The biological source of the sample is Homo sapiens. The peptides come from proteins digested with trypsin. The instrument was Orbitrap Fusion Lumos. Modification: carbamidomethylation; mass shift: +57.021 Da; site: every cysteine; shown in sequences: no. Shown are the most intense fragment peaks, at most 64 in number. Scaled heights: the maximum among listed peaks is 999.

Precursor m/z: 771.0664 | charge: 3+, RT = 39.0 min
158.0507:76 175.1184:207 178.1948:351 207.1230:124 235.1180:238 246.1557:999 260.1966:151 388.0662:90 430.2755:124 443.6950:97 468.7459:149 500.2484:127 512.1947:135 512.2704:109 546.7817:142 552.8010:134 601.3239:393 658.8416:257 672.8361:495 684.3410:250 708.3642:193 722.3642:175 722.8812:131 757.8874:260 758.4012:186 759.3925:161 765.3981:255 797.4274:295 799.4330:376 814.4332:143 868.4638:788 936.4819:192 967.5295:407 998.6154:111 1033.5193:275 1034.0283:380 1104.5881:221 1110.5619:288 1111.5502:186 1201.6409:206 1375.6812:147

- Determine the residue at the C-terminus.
  Residue: arginine (R).

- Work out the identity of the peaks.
  175.1184 -> y1 +R; 246.1557 -> y2 +A; 684.3410 -> y6; 797.4274 -> y7 +L; 868.4638 -> y8 +A; 967.5295 -> y9 +V; 1104.5881 -> y10 +H; 552.8010 -> y10 2+; 1201.6409 -> y11 +P; 601.3239 -> y11 2+; 1375.6812 -> y13 +SS; 500.2484 -> b4; 799.4330 -> b7 +SLV; 936.4819 -> b8 +H; 468.7459 -> b8 2+; 512.2704 -> b9 2+ +S; 1110.5619 -> b10 +S; 672.8361 -> b12 2+ +PH; 722.3642 -> b13 2+ +V; 757.8874 -> b14 2+ +A; 814.4332 -> b15 2+ +L; 1033.5193 -> b19 2+; 546.7817 -> b10-H2O 2+; 765.3981 -> p-NH3 3+; 207.1230 -> internal PH-CO; 235.1180 -> internal PH; 1034.0283 -> b19 2+ 13C

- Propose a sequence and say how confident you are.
  LDRDSLVHSSPHVALSHVDAR - 0.99

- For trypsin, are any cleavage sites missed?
  Missed cleavage count: 1; located after R3.

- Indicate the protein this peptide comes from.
  Prostaglandin F2 receptor negative regulator (PTGFRN, Q9P2B2), residues 334 to 354.